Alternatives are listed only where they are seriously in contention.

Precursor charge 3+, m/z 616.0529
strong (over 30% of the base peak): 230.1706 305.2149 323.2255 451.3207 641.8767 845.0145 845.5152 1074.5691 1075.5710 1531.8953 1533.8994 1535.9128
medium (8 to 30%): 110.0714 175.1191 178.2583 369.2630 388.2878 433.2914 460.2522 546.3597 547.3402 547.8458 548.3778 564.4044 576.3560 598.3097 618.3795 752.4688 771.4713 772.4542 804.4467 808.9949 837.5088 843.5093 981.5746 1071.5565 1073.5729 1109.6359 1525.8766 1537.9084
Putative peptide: [TMTpro]-K[TMTpro]QTQGMIK[TMTpro], confident
Modified residues: a TMTpro tag on the N-terminus, a TMTpro tag on K1 and a TMTpro tag on K8
Chemical formula: C63[13C]21H147N15[15N]6O21S
Calculated mass: 1845.1328 Da
Error: +2.2 ppm
Explained intensity: 24%
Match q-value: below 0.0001
Source protein: Serine protease inhibitor A3N (Serpina3n, Q91WP6)
Residues: 184-191
Organism: Mus musculus
Precursor neutral mass: 1845.137 Da
Order not shown by the fragments: T3-Q4
Peak annotations: y1 = 451.3207, b6++ = 641.8767, cleaved tag = 305.2149, y4 = 752.4688, y2 = 564.4044, b5++ = 576.3560, y6 = 981.5746, b4++ = 547.8458, y7 = 1109.6359, b1++ = 369.2630, b2++ = 433.2914

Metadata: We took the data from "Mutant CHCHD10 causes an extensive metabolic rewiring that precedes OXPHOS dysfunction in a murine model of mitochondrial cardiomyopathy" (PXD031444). Source organism: Mus musculus. Enzymatic digestion was performed using trypsin. Instrument: Orbitrap Fusion Lumos, HCD.